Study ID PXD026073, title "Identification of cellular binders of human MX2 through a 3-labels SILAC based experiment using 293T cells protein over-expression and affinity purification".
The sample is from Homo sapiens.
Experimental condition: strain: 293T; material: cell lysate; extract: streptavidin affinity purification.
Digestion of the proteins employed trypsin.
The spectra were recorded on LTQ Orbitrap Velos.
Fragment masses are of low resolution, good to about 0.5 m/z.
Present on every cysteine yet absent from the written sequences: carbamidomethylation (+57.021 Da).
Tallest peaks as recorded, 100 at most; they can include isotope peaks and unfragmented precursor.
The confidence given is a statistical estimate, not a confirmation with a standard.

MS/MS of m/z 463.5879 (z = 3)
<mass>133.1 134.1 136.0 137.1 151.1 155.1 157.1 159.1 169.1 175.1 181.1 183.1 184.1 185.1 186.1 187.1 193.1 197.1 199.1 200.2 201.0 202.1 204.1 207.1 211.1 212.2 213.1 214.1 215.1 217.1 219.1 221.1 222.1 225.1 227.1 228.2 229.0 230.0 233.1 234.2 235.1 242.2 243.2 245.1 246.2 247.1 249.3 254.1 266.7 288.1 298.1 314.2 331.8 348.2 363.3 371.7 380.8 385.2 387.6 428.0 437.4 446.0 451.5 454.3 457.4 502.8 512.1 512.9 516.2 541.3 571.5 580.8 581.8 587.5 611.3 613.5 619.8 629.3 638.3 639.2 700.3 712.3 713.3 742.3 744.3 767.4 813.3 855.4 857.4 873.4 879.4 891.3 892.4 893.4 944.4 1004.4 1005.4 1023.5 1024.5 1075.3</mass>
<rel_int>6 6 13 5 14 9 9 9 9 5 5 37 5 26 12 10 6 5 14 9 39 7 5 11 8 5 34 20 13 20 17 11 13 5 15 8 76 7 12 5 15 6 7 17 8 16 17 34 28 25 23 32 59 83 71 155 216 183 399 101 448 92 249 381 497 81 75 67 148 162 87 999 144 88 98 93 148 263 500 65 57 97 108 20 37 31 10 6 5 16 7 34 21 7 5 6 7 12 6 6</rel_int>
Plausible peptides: {"LDHK[+4.0251]FDLMYAK[+4.0251]": "99%"}
Elemental formula: C64H89[2H]8N15O17S; Theoretical neutral mass: 1387.7410 Da; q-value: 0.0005; Measured neutral mass: 1387.742 Da; Residues whose order the peaks leave open: H3-K4, Y9-A10
Assigned peaks: 580.8 y9++, 638.3 y10++, 457.4 prec-H2O+++, 437.4 b7++, 387.6 y9+++, 629.3 y5, 380.8 b6++, 385.2 y3, 371.7 b6-H2O++, 619.8 b10++, 516.2 y4, 446.0 y7++, 348.2 b3-H2O, 502.8 b8++, 229.0 b2, 201.0 a2, 744.3 y6, 891.3 y7, 314.2 b5-H2O++, 892.4 y7 13C